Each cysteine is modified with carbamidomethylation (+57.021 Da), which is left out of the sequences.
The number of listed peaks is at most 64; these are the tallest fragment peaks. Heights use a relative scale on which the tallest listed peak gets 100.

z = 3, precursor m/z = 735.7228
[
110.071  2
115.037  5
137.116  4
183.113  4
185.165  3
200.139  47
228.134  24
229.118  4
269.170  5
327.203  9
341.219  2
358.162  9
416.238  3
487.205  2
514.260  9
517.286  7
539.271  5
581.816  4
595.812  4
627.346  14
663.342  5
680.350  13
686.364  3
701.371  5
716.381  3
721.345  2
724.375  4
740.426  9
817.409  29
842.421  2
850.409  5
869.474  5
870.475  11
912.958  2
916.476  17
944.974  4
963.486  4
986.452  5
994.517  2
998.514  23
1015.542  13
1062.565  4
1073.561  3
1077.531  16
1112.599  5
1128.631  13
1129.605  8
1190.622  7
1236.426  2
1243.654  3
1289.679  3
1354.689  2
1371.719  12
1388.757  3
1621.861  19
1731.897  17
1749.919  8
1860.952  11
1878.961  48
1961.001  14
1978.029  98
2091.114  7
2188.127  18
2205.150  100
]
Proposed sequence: NLVEQHIQDIVVHYTFNK(+8.01)
Confidence in the match: near certain, 99%
Modifications: a heavy SILAC label on K18 | Bonds covered: 15 of 17 | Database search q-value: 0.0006 | From protein: Dolichyl-diphosphooligosaccharide--protein glycosyltransferase subunit 1 (RPN1, P04843) | Location: 415-432 | Organism: Homo sapiens
Fragment matches: 110.071 Imm-H; 137.116 y1-18; 200.139 a2; 228.134 b2; 229.118 int VE; 269.170 y2; 327.203 b3; 416.238 y3; 517.286 y4; 539.271 b9^2; 595.812 b10^2; 680.350 y5; 686.364 y11^2; 817.409 y6; 916.476 y7; 998.514 y8-17; 1015.542 y8; 1077.531 b9; 1128.631 y9; 1190.622 b10; 1243.654 y10; 1289.679 b11; 1354.689 y11-17; 1371.719 y11; 1388.757 b12; 1621.861 y13; 1731.897 y14-18; 1749.919 y14; 1860.952 y15-18; 1878.961 y15; 1961.001 y16-17; 1978.029 y16; 2091.114 y17; 2205.150 p

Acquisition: Biological source: Homo sapiens. Recorded for this sample: strain: Jurkat T cells with heavy-labelled Raji B cells; material: PD-1-OST affinity-purified complexes from cell lysate; extract: Strep-Tactin affinity purification. enzyme=trypsin. Tandem mass spectra were obtained on Orbitrap Fusion Lumos. Note that fragments of known charge are reported as if singly charged.